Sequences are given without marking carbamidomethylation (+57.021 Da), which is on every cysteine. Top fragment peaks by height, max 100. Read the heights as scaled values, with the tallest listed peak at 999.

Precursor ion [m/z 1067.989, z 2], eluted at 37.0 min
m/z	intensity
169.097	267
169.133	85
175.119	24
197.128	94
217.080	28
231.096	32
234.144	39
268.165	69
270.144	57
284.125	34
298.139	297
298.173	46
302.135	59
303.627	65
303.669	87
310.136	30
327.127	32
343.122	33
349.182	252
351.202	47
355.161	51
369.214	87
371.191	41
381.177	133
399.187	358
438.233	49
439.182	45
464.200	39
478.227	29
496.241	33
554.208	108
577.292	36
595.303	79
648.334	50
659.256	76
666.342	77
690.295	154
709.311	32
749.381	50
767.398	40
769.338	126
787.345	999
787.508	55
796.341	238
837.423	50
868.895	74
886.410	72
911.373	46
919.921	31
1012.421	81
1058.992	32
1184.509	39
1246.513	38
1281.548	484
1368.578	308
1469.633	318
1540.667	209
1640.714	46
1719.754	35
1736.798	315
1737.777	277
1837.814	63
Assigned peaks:
* 175.12 = y1 +R
* 349.18 = y3 +SS
* 709.31 = y7
* 796.34 = y8 +S
* 911.37 = y9 +D
* 1012.42 = y10 +T
* 1184.51 = y12 +TA
* 1281.55 = y13 +P
* 1368.58 = y14 +S
* 1469.63 = y15 +T
* 1540.67 = y16 +A
* 1736.80 = y18 +PV
* 868.90 = y18(2+)
* 1837.81 = y19 +T
* 169.10 = b2 +PA
* 298.14 = b3 +E
* 399.19 = b4 +T
* 496.24 = b5 +P
* 595.30 = b6 +V
* 666.34 = b7 +A
* 767.40 = b8 +T
* 1719.75 = y18-NH3
* 381.18 = b4-H2O
* 478.23 = b5-H2O
* 577.29 = b6-H2O
* 648.33 = b7-H2O
* 749.38 = b8-H2O
* 270.14 = a3
* 371.19 = a4
* 1058.99 = precursor-H2O(2+)
* 169.13 = int(PV-CO)
* 197.13 = int(PV)
* 217.08 = int(TD)
* 231.10 = int(ET)
* 268.17 = int(PVA)
* 284.13 = int(AET-H2O)
* 298.17 = int(TPV)
* 302.14 = int(AET)
* 369.21 = int(TPVA)
Peptide: PAETPVATSPTATDSTSGDSSR
Confidence: 0.99
Modified residues: none | Explained intensity: 64% | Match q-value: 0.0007 | Source protein: UV excision repair protein RAD23 homolog B (RAD23B, P54727) | Position in protein: 152-173 | Residues the ladder does not order: P1-A2, T11-A12, T16-D19

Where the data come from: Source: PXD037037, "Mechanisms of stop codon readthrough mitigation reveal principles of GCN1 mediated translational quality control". Organisms in this study: Caenorhabditis elegans and Homo sapiens. Protein cleavage by trypsin. Mass spectrometer Q Exactive HF, fragmentation HCD.